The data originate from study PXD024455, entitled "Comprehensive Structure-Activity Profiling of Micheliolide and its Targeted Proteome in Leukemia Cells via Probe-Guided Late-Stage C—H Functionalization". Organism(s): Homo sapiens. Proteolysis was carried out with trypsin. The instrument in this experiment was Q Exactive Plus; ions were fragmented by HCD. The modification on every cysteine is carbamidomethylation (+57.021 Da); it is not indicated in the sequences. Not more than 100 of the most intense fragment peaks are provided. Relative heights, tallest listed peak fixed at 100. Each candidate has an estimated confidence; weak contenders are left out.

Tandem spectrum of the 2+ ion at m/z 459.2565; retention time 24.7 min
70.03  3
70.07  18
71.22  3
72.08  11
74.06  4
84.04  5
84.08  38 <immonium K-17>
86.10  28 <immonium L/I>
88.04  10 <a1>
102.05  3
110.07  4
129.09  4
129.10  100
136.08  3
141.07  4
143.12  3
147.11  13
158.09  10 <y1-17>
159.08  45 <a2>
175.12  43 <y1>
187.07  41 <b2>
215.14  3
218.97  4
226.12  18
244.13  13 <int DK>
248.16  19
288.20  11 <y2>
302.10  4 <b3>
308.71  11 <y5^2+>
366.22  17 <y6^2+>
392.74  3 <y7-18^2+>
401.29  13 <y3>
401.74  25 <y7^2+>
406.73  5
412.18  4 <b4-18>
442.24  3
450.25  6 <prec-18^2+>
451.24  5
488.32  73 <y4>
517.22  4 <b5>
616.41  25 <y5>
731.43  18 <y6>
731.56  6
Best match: DADKSIIR
Confidence: very high
Runners-up: none found
Matched intensity: 65%; Bonds covered: 7 of 7; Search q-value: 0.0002; Order not fixed by the main ion series: none